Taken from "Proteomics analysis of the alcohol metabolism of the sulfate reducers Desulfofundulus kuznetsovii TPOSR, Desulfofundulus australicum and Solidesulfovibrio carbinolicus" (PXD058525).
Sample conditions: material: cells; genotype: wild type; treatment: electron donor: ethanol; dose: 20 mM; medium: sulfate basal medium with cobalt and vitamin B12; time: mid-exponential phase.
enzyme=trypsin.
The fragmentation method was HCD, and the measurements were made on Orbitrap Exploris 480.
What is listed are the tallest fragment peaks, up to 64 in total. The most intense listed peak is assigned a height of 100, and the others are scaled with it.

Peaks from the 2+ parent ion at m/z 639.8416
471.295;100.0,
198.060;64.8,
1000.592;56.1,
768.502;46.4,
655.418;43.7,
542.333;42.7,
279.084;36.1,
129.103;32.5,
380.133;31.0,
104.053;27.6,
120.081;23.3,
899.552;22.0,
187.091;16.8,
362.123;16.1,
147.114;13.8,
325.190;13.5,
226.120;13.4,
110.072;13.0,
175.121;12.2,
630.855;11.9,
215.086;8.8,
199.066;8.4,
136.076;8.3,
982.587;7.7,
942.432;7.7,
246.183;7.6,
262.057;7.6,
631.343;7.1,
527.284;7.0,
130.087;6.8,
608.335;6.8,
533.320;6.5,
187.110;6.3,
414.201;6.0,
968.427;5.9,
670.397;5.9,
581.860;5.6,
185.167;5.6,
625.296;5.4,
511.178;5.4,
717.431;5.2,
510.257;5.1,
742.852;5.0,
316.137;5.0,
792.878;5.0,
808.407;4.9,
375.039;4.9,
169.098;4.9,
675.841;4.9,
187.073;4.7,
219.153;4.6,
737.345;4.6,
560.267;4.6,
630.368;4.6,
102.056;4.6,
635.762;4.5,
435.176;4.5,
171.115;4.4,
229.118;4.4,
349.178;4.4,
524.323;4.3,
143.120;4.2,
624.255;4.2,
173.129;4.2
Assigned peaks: imm. M = 104.053; y1-H2O = 129.103; y1-NH3 = 130.087; y1 = 147.114; AP internal = 169.098; b2-CH4SO = 215.086; PQ internal = 226.120; y2 = 246.183; b2 = 279.084; b3-CH4SO = 316.137; PQV internal = 325.190; b3-H2O = 362.123; b3 = 380.133; y4 = 471.295; b4 = 511.178; y5 = 542.333; b5 = 624.255; y6 = 655.418; b6 = 737.345; y7 = 768.502; y8 = 899.552; y9-H2O = 982.587; y9 = 1000.592
First choice: MM[Oxidation]TMLLAPQVK
P(correct): 80%
Also possible: M[Oxidation]MTMLLAPQVK (prob. 20%)
The fragments leave the site open.
From protein: Translation initiation factor IF-3 (infC, A0A4P6HPB4); Observed mass: 1277.669 Da